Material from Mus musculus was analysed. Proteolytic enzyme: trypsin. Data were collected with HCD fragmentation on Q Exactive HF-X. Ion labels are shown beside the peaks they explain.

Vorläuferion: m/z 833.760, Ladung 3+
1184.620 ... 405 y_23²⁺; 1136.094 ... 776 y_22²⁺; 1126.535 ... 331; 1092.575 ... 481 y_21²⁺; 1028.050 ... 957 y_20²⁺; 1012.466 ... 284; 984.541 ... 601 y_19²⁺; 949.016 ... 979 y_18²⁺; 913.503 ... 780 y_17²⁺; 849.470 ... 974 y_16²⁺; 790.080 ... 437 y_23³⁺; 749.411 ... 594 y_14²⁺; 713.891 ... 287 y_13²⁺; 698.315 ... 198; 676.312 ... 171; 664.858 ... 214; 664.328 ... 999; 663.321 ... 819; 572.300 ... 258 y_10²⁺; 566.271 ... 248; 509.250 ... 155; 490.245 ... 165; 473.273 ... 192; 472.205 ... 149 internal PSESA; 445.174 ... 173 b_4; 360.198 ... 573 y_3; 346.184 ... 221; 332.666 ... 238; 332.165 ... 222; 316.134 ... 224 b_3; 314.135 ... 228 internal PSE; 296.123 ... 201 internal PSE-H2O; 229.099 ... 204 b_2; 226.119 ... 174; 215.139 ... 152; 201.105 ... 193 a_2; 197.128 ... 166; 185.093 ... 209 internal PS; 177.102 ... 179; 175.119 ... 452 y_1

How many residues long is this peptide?
Length: 24 residues.

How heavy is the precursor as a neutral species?
2498.258 Da, the result of (m/z minus 1.00728) times 3.

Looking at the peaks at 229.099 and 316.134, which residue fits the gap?
Gap: 87.035 | Match: serine (S) | Residue mass: 87.032

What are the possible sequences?
MPSESAAQSLAVALPSQTRVDANR
Match probability: 0.99
Probable second peptide in the scan: GFGDGYNGYGGGPGGGNFGGSPGYGGGR [z=3] - y_4 346.184, y_5 509.250, y_6 566.271, y_7 663.321